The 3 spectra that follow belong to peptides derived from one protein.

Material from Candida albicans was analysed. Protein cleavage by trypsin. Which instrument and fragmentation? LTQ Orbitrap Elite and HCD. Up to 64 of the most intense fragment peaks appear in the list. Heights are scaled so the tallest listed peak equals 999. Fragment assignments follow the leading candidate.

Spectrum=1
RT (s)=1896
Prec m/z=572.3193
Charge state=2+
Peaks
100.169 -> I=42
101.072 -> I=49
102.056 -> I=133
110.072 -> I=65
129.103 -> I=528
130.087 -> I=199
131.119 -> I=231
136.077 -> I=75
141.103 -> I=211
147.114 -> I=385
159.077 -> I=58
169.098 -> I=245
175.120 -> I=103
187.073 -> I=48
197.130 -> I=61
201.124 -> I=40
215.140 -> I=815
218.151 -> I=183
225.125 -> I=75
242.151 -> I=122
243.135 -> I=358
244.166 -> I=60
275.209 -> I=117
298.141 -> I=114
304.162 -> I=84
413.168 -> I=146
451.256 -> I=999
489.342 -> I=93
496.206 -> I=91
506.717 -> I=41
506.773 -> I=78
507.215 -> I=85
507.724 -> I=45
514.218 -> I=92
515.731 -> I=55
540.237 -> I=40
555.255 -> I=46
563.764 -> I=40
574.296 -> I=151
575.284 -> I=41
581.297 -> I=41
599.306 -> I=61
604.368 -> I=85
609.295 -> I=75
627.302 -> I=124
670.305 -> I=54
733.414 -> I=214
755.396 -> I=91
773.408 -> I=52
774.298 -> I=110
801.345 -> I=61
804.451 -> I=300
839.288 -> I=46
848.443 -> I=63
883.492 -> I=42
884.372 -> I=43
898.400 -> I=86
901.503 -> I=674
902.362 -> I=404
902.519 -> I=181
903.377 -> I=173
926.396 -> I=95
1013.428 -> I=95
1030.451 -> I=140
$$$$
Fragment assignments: 102.056 is imm(E), 129.103 is y1-H2O, 130.087 is y1-NH3, 141.103 is int. PA-CO, 147.114 is y1, 169.098 is int. PA, 215.140 is a2, 225.125 is b2-H2O, 243.135 is b2, 275.209 is y2, 298.141 is int. EPA, 413.168 is int. PAED, 451.256 is y8++, 489.342 is y4, 506.773 is y9-H2O++, 514.218 is int. PAEDT, 604.368 is y5, 627.302 is int. PAEDTL, 733.414 is y6, 804.451 is y7, 883.492 is y8-H2O, 901.503 is y8
Peptide call: LEPAEDTLKK (confident)

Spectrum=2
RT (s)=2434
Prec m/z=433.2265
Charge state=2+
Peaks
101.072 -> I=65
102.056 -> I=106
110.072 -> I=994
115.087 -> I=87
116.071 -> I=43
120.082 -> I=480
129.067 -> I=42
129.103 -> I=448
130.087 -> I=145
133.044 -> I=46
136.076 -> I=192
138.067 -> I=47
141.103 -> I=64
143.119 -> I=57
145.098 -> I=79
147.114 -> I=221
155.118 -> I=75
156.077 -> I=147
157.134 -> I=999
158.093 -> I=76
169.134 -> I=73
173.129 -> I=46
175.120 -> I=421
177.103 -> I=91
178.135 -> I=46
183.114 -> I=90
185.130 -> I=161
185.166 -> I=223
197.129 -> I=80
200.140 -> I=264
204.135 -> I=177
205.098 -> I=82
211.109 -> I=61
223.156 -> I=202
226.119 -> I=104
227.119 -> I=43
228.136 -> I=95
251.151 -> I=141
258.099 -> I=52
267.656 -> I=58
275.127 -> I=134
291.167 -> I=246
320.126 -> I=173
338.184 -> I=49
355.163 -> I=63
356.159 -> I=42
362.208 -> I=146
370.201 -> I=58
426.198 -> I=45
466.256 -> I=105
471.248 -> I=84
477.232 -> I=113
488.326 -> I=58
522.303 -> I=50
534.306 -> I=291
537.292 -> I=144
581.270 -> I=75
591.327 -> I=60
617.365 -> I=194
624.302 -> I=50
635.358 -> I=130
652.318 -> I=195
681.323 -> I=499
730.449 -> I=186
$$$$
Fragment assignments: 120.082 is imm(F), 129.103 is y1-H2O, 130.087 is y1-NH3, 147.114 is y1, 157.134 is a2, 185.130 is b2, 204.135 is y2, 291.167 is y3, 320.126 is int. GFD, 362.208 is y4, 477.232 is y5, 624.302 is y6, 681.323 is y7
Peptide call: AIGFDASGK (confident)

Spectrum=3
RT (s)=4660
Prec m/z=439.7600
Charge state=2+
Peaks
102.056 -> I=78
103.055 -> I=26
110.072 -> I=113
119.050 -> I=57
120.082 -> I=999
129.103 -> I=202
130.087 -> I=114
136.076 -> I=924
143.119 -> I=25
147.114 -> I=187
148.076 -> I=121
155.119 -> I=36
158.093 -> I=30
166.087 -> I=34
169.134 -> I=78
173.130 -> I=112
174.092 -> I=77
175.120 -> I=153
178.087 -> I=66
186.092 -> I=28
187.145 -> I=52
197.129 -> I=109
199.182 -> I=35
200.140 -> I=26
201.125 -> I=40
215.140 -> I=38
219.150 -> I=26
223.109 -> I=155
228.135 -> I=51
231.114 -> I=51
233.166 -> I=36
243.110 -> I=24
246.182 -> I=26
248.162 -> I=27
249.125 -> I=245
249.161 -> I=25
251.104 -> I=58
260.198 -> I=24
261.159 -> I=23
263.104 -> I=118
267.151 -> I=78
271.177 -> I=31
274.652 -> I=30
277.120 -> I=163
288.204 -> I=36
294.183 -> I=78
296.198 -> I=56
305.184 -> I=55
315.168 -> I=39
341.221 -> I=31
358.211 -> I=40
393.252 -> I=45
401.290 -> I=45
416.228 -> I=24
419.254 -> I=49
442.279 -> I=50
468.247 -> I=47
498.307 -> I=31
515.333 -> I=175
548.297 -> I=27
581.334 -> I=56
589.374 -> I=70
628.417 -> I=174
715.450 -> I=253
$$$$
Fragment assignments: 136.076 is imm(Y), 158.093 is y1-NH3, 175.120 is y1, 223.109 is a2, 251.104 is b2, 271.177 is y2-NH3, 288.204 is y2, 315.168 is int. SIN, 341.221 is int. INL, 401.290 is y3, 498.307 is y4-NH3, 515.333 is y4, 628.417 is y5, 715.450 is y6
Peptide call: YSINLLR (confident)

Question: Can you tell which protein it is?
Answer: Mitochondrial 37S ribosomal protein MRPS35 (CAALFM_C205300CA, A0A1D8PHE0).

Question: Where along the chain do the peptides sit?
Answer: YSINLLR (140-146), LEPAEDTLKK (227-236), AIGFDASGK (298-306).

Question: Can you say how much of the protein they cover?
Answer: Of the 314 residues in the protein, the peptides cover 26, or 8%.